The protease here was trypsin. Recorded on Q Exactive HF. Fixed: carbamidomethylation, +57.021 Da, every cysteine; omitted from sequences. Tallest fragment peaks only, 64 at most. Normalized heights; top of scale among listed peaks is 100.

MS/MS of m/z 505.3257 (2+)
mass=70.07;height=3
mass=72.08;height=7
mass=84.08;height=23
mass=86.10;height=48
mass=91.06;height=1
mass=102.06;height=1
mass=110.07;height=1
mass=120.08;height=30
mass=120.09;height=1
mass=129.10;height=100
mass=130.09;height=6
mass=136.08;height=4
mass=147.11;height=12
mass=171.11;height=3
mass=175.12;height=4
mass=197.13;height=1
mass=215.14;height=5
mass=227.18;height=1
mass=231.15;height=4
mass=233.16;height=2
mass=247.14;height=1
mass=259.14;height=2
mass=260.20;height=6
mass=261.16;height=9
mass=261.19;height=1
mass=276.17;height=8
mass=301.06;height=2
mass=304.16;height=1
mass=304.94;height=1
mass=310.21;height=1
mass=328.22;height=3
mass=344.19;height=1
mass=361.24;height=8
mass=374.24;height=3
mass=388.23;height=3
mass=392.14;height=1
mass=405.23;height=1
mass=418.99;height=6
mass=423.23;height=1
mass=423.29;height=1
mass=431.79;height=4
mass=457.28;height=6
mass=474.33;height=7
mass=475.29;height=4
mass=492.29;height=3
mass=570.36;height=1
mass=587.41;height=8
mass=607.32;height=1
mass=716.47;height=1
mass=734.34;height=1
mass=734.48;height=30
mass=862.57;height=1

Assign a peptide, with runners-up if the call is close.
FKFLLTLK
Confidence: 99%

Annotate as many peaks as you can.
y(1)-H2O 129.10, imm. L/I 86.10, imm. F 120.08, y(6) 734.48, imm. K-NH3 84.08, y(1) 147.11, internal FL 261.16, y(3) 361.24, y(5) 587.41, b(2) 276.17, y(4) 474.33, y(2) 260.20, y(1)-NH3 130.09, internal LT 215.14, y(7)^2+ 431.79, internal FLLT 475.29, internal FLL 374.24, internal LLT 328.22, b(2)-NH3 259.14, internal FL-CO 233.16, internal LLT-H2O 310.21, y(6)-H2O 716.47, internal LT-H2O 197.13, internal LL 227.18, b(3)-H2O 405.23, y(7) 862.57

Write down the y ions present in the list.
y1, y2, y3, y4, y5, y6 and y7.